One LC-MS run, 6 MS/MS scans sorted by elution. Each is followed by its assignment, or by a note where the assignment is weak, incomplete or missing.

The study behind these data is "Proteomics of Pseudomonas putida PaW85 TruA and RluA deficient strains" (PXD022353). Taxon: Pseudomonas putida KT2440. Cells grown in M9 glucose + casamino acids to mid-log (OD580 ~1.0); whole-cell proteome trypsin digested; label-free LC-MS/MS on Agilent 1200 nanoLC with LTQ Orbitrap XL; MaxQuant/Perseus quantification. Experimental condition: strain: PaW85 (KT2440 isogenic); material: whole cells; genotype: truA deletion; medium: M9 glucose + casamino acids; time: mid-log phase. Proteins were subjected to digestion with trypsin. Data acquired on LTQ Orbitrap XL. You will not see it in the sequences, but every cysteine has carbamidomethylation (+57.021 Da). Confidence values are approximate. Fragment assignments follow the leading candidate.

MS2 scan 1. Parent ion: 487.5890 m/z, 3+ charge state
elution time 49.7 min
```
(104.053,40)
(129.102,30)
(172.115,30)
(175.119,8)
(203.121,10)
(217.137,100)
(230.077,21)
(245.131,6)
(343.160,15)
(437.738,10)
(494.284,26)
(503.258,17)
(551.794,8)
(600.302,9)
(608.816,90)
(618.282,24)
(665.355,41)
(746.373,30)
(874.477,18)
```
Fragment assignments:
  175.12 y1
  503.26 y4
  618.28 y5
  746.37 y6
  874.48 y7
  437.74 y7++
  494.28 y8++
  551.79 y9++
  608.82 y10++
  665.36 y11++
  245.13 b2
  600.30 y10-NH3++
  217.14 a2
  230.08 internal ND
  343.16 internal IND
  104.05 M immonium
Possible peptides:
  MINDIKKDAQER | 99%
Modified residues: none
Cleavages seen: 9 of 11
Order not shown by the fragments: A9-E11

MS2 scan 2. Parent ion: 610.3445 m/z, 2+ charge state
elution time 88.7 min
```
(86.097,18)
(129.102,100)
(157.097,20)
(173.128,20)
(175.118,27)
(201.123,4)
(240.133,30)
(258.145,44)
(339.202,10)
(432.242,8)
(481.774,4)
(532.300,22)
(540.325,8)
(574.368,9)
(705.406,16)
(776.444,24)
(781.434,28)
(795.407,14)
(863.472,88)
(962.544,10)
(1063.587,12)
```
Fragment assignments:
  574.37 y5
  705.41 y6
  776.44 y7
  863.47 y8
  432.24 y8++
  962.54 y9
  481.77 y9++
  1063.59 y10
  532.30 y10++
  157.10 b2
  258.15 b3
  240.13 b3-H2O
  339.20 b4-H2O
  129.10 a2
  173.13 internal VT-CO
  201.12 internal VT
  86.10 L/I immonium
Possible peptides:
  GVTVSAMTGLRK | 99%
Modified residues: none
Cleavages seen: 6 of 11
Order not shown by the fragments: G1-V2, T8-K12

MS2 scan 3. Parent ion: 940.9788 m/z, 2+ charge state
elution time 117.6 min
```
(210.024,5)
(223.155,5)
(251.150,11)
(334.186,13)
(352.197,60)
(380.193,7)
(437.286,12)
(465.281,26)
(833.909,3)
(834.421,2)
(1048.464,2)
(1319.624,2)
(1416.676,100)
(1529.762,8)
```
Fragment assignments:
  1048.46 y8
  1319.62 y11
  1416.68 y12
  1529.76 y13
  833.91 y14++
  352.20 b3
  465.28 b4
  334.19 b3-H2O
  437.29 a4
  223.16 internal HL-CO
  251.15 internal HL
Possible peptides:
  ITHLPTGIVVECQEER | 90%
Modified residues: only the fixed ones
Cleavages seen: 5 of 15
Order not shown by the fragments: I1-T2, T6-I8, V9-R16

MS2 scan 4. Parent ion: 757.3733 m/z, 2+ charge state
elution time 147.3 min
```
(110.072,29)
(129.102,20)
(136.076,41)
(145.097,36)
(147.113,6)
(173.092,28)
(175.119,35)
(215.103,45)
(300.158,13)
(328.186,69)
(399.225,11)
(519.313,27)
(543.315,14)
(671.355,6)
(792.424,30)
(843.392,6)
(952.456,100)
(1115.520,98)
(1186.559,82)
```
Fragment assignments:
  147.11 y1
  519.31 y5
  792.42 y7
  952.46 y8
  1115.52 y9
  1186.56 y10
  215.10 b2
  328.19 b3
  399.23 b4
  129.10 y1-H2O
  136.08 Y immonium
Possible peptides:
  VDIAYCCLGTTLK | 70%
  VDIAYCCLGTTIK | 25%
The I/L forms fit the peaks equally well.

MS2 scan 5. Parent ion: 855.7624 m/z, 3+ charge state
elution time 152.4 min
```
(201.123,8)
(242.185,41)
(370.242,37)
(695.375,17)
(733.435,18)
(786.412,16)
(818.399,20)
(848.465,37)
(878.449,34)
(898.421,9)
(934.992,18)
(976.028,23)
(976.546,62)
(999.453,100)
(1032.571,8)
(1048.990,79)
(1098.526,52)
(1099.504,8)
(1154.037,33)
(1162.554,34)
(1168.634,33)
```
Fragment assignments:
  733.44 y7
  848.47 y8
  976.55 y9
  695.38 y13++
  818.40 y15++
  898.42 y16++
  999.45 y18++
  1048.99 y19++
  1098.53 y20++
  1162.55 y21++
  242.19 b2
  370.24 b3
  1154.04 y21-NH3++
Possible peptides:
  LKQVVSDCMDGENIKDAGGFILR | 90%
Modified residues: only the fixed ones
Cleavages seen: 10 of 22
Order not shown by the fragments: L1-K2, S6-D7, M9-D10, G11-I14, A17-R23

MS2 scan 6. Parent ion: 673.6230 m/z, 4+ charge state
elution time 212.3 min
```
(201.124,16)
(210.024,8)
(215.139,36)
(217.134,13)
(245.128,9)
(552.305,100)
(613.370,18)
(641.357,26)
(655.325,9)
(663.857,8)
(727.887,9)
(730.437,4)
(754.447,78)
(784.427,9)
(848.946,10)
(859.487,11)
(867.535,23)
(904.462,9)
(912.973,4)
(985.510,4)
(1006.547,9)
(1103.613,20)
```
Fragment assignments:
  613.37 y5
  985.51 y8
  663.86 y11++
  727.89 y12++
  784.43 y13++
  848.95 y14++
  912.97 y15++
  641.36 b5
  754.45 b6
  867.54 b7
  904.46 y15-NH3++
Possible peptides:
  ERLELLLQELQNKVEENPQLQK | 90%
Modified residues: none
Cleavages seen: 9 of 21
Order not shown by the fragments: E1-L5, N12-V14, E15-N17, P18-K22